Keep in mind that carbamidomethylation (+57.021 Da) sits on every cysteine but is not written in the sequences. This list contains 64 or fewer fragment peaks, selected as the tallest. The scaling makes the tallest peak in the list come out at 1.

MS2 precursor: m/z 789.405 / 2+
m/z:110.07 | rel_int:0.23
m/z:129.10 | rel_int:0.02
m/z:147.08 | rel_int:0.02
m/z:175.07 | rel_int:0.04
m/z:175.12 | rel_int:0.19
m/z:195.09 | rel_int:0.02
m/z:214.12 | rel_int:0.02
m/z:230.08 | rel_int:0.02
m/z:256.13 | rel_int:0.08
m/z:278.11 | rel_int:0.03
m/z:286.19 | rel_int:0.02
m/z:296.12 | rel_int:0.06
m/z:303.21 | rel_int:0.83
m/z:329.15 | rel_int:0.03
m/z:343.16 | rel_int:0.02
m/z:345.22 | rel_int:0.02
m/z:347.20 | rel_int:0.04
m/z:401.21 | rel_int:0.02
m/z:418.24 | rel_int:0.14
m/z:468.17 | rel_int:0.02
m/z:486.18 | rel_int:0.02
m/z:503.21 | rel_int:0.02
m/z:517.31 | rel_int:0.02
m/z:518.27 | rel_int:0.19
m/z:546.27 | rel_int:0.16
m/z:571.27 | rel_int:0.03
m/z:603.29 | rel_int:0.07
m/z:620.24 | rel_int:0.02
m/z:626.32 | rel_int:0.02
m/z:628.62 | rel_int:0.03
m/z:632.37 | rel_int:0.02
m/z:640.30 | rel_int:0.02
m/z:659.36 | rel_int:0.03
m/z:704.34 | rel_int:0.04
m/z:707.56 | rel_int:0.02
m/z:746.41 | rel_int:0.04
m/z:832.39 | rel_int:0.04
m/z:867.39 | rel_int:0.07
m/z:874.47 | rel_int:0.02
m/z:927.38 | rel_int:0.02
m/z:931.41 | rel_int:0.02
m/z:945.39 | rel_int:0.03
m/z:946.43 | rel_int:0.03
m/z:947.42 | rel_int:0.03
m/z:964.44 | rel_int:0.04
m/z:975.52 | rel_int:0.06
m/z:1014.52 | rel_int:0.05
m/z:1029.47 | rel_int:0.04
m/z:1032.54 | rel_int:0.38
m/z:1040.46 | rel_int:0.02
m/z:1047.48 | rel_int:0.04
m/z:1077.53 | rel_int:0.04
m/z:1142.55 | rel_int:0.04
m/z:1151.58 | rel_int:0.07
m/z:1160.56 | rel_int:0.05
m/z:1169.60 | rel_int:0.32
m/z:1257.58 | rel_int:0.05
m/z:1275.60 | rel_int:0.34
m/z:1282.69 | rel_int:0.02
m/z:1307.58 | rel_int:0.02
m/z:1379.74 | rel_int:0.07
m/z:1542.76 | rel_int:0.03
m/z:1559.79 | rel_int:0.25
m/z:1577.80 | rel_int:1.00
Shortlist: no reliable match

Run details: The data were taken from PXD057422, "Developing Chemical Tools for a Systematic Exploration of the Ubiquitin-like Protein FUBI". This one is from Homo sapiens. Recorded for this sample: strain: HEK293T; material: cell lysate pulldown; extract: neutravidin affinity pulldown. The proteins were cleaved with trypsin. Instrument used: Orbitrap Exploris 480. The peak lists were processed by MaxQuant, which moves fragments of known charge to their 1+ m/z.